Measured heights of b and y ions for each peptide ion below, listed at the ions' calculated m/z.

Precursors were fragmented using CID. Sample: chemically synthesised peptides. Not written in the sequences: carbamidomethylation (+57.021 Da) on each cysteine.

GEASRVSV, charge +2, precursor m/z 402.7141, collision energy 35
118.086 3 y1
187.071 53 b2
205.118 21 y2
258.108 12 b3
300.659 2 b6 2+
304.187 6 y3
309.682 12 y6 2+
344.175 22 b7 2+
345.140 4 b4
374.203 2 y7 2+
460.288 6 y4
501.242 11 b5
547.320 35 y5
600.310 35 b6
618.357 100 y6
687.342 27 b7

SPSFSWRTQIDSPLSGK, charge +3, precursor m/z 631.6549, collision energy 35
185.092 3 b2
272.124 2 b3
291.166 1 y3
419.193 2 b4
424.706 4 b7 2+
472.756 1 y9 2+
475.230 2 b8 2+
501.303 5 y5
506.225 5 b5
523.280 1 y10 2+
539.259 8 b9 2+
588.335 18 y6
595.801 8 b10 2+
601.330 20 y11 2+
653.315 6 b11 2+
692.304 3 b6
694.370 33 y12 2+
696.831 4 b12 2+
703.362 14 y7
737.886 100 y13 2+
745.357 3 b13 2+
801.899 3 b14 2+
811.420 50 y14 2+
816.446 11 y8
848.405 3 b7
854.936 99 y15 2+
873.926 3 b16 2+
903.463 3 y16 2+
944.505 1 y9
949.453 1 b8
1045.552 2 y10
1077.511 1 b9

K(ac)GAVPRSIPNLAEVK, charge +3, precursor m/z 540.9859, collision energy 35
228.134 15 b2
246.181 23 y2
299.171 31 b3
326.200 3 b6 2+
369.716 25 b7 2+
375.224 2 y3
385.724 33 y7 2+
398.240 12 b4
426.259 29 b8 2+
446.261 6 y4
474.785 8 b9 2+
531.806 15 b10 2+
559.345 4 y5
563.833 1 y10 2+
588.348 19 b11 2+
612.359 86 y11 2+
623.867 24 b12 2+
661.893 29 y12 2+
673.388 7 y6
688.388 50 b13 2+
697.412 91 y13 2+
725.922 100 y14 2+
738.426 9 b7
770.441 79 y7
851.510 40 b8
970.557 1 y9
1062.605 2 b10

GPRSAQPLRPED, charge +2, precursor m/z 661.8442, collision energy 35
263.087 2 y2
311.183 6 b3
347.685 2 b7 2+
360.140 17 y3
398.215 4 b4
404.227 2 b8 2+
463.241 1 y8 2+
469.252 6 b5
482.278 100 b9 2+
516.241 6 y4
530.804 8 b10 2+
584.807 13 y10 2+
595.325 81 b11 2+
597.310 38 b6
629.325 3 y5
633.333 5 y11 2+
694.363 1 b7
726.378 37 y6
807.447 13 b8
854.437 6 y7
925.474 14 y8
963.548 3 b9
1012.506 27 y9

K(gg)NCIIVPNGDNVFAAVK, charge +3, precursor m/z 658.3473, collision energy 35
357.188 1 b2
372.197 2 b5 2+
421.731 8 b6 2+
470.258 1 b7 2+
517.219 1 b3
527.279 2 b8 2+
535.324 3 y5
555.790 1 b9 2+
566.293 100 y11 2+
613.303 2 b10 2+
615.828 10 y12 2+
630.303 7 b4
634.392 2 y6
719.859 2 b12 2+
728.912 4 y14 2+
743.387 14 b5
748.435 2 y7
842.455 52 b6
863.462 2 y8
864.430 5 b15 2+
865.948 2 y16 2+
920.484 2 y9
1034.526 1 y10
1131.579 12 y11

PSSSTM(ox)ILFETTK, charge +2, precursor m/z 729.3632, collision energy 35
248.160 4 y2
272.124 4 b3
349.208 22 y3
359.156 3 b4
460.204 12 b5
478.251 31 y4
550.289 3 y9 2+
607.239 15 b6
625.319 73 y5
637.321 6 y11 2+
680.837 7 y12 2+
720.323 100 b7
738.403 51 y6
833.407 24 b8
851.487 36 y7
980.476 16 b9
998.523 31 y8
1099.570 24 y9
1109.518 21 b10
1186.602 22 y10
1210.566 10 b11
1273.634 48 y11
1311.614 3 b12
1360.667 18 y12

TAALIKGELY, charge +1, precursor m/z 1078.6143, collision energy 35
357.213 13 b4
424.208 2 y3
470.297 21 b5
598.392 5 b6
609.324 42 y5
655.414 14 b7
722.408 14 y6
784.456 61 b8
835.492 7 y7
897.540 100 b9
906.529 8 y8

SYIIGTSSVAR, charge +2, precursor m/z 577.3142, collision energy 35
175.119 3 y1
246.156 5 y2
251.103 30 b2
345.224 8 y3
364.187 60 b3
395.725 2 y8 2+
432.257 16 y4
452.267 25 y9 2+
477.271 42 b4
519.289 35 y5
534.292 21 b5
620.336 25 y6
635.340 10 b6
677.358 100 y7
722.372 6 b7
790.442 60 y8
809.404 2 b8
903.526 19 y9
908.472 3 b9
979.509 4 b10

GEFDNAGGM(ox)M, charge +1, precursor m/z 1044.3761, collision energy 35
297.094 2 y2
334.140 3 b3
354.115 5 y3
411.137 15 y4
449.167 5 b4
482.174 49 y5
563.210 8 b5
596.217 38 y6
634.247 57 b6
691.268 15 b7
711.244 28 y7
748.290 23 b8
858.312 82 y8
895.325 100 b9

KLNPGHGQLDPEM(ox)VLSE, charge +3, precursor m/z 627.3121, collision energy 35
235.092 10 y2
348.177 2 y3
473.267 2 b9 2+
530.780 5 b10 2+
643.828 2 b12 2+
717.346 12 b13 2+
766.880 19 b14 2+
820.376 2 y7
823.422 100 b15 2+
866.938 35 b16 2+
876.417 1 y16 2+

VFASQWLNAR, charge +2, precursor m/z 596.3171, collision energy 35
175.119 4 y1
246.156 12 y2
247.144 30 b2
318.181 15 b3
360.199 51 y3
394.214 6 y6 2+
405.213 9 b4
437.730 2 y7 2+
473.283 60 y4
533.272 22 b5
546.783 25 y9 2+
659.362 69 y5
719.351 16 b6
787.421 31 y6
832.435 23 b7
874.453 54 y7
945.490 100 y8
946.478 36 b8
1017.515 7 b9
1092.558 2 y9

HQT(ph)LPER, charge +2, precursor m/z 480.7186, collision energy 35
175.119 19 y1
266.125 55 b2
280.615 1 b4 2+
304.162 2 y2
393.663 2 b6 2+
401.214 100 y3
412.189 11 y6 2+
447.139 32 b3
514.298 96 y4
560.223 15 b4
695.312 11 y5
786.318 13 b6
823.371 10 y6

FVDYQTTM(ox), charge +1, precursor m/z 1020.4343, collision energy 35
362.171 18 b3
368.149 12 y3
496.207 32 y4
525.234 17 b4
653.293 100 b5
659.271 33 y5
754.341 81 b6
774.297 20 y6
855.388 85 b7
873.366 2 y7

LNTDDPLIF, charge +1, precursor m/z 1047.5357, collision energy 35
489.307 14 y4
559.236 4 b5
604.334 1 y5
656.289 1 b6
769.373 18 b7
820.409 2 y7
882.457 100 b8